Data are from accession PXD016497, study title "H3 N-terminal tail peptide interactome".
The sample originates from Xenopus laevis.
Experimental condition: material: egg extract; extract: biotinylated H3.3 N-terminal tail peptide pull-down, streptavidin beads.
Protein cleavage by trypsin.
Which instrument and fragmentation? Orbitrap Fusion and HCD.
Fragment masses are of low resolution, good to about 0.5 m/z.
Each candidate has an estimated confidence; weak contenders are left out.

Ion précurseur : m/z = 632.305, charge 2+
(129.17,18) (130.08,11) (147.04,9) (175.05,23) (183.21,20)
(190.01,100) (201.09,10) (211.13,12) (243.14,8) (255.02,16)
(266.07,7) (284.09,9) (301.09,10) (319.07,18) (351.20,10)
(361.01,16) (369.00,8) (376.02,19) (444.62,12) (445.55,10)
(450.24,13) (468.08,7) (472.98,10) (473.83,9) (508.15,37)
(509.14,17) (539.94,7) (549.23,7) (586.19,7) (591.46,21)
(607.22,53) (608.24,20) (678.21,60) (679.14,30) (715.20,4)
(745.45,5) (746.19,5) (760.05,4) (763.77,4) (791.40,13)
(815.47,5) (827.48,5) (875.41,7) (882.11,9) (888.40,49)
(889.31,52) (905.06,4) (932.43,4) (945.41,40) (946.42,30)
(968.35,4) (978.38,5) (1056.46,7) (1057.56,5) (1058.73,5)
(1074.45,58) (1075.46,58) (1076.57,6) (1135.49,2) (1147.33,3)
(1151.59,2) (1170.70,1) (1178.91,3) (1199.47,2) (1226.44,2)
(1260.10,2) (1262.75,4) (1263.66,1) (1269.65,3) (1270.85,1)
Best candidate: [+42.0106]-M[+15.9949]EGPLAVFGER - secure, 99%
Calculated mass: 1262.5965 Da
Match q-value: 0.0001
Stretches of unproven order: G9-E10
Fragment assignments: 175.05 y_1, 190.01 b_1, 301.09 b_2-H2O, 319.07 b_2, 361.01 y_3, 376.02 b_3, 444.62 y_8++, 472.98 b_4, 508.15 y_4, 586.19 b_5, 607.22 y_5, 608.24 y_5 iso1, 678.21 y_6, 679.14 y_6 iso1, 791.40 y_7, 875.41 a_8, 888.40 y_8, 932.43 a_9, 945.41 y_9, 946.42 y_9 iso1, 1056.46 y_10-H2O, 1057.56 y_10-H2O iso1, 1074.45 y_10